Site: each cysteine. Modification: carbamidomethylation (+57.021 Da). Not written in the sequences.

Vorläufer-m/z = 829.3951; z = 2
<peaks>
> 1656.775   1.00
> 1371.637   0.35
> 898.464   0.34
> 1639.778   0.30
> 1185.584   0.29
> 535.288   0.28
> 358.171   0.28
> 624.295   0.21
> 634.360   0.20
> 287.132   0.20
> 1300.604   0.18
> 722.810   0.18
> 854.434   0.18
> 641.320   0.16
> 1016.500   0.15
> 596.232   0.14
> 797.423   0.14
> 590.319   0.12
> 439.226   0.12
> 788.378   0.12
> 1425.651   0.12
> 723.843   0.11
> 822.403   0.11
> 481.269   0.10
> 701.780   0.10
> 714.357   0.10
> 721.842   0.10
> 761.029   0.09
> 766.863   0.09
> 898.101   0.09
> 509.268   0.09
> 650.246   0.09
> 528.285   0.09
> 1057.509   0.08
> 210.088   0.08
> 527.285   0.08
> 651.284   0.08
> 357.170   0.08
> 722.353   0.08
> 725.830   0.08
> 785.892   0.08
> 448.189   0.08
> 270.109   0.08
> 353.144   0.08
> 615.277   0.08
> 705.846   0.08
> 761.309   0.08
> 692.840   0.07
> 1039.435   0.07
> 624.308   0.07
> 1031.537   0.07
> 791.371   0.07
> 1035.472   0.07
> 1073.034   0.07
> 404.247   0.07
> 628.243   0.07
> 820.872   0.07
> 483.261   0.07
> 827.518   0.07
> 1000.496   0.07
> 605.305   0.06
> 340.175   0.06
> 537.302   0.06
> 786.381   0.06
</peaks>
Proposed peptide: NTAADGTETYVMGLSK - almost certain, 99%
Calculated monoisotopic mass: 1656.7665 Da; Error: +5.5 ppm; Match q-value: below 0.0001; Measured neutral mass: 1656.776 Da; Order taken from the database: N1-T2, G6-E8, G13-K16
Labelled peaks: 270.11 is b3-NH3+; 287.13 is b3+; 358.17 is b4+; 404.25 is y4+; 535.29 is y5+; 634.36 is y6+; 721.84 is y14++; 797.42 is y7+; 820.87 is precursor-NH3++; 898.46 is y8+; 1185.58 is y11+; 1300.60 is y12+; 1371.64 is y13+; 1425.65 is y14-NH3+

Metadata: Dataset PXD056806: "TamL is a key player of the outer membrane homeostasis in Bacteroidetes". Sampled organism(s): Flavobacterium johnsoniae. The sample: medium: CYE medium. Protease: trypsin. Instrument = timsTOF Pro.